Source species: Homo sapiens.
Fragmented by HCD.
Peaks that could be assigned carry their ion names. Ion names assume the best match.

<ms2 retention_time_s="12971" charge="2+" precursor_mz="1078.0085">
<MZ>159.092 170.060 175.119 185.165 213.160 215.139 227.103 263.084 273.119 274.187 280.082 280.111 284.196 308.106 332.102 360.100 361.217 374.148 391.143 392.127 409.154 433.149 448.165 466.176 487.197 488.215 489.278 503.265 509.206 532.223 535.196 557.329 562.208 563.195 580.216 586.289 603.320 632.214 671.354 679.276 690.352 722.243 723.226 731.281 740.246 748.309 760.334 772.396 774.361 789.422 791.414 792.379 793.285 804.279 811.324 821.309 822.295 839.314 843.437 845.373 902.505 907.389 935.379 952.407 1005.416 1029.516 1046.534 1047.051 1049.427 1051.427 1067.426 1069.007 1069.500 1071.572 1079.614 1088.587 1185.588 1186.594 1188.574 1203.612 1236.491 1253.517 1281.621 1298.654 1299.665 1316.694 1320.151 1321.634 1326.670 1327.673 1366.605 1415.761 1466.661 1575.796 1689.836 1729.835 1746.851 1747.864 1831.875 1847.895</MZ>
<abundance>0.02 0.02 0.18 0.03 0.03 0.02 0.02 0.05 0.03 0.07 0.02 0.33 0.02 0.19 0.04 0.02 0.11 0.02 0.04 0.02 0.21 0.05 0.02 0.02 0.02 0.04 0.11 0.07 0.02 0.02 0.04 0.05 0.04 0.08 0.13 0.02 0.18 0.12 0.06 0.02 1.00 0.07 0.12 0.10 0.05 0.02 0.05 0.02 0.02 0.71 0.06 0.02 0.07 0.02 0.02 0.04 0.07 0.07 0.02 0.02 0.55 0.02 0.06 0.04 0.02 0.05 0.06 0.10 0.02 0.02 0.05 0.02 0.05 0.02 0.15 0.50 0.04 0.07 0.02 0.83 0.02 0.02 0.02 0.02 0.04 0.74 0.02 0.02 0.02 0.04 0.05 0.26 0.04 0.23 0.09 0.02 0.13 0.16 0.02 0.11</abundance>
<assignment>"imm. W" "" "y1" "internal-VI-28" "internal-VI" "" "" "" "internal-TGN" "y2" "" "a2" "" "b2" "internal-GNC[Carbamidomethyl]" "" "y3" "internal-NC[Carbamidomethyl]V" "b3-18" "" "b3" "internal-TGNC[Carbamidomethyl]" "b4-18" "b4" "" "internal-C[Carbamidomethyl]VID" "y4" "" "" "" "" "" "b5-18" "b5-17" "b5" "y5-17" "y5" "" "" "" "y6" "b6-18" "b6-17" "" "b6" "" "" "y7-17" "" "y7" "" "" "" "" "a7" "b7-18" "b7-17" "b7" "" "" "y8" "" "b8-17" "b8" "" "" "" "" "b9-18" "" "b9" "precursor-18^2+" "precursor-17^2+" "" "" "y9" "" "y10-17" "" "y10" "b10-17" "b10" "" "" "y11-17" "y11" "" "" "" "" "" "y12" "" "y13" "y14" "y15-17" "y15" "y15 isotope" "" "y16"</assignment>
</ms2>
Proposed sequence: C[Carbamidomethyl]FTGNC[Carbamidomethyl]VIDWLVSNQSVR
Confidence in the match: secure
From protein: Pleckstrin (PLEK, P08567)
Protein's organism: Homo sapiens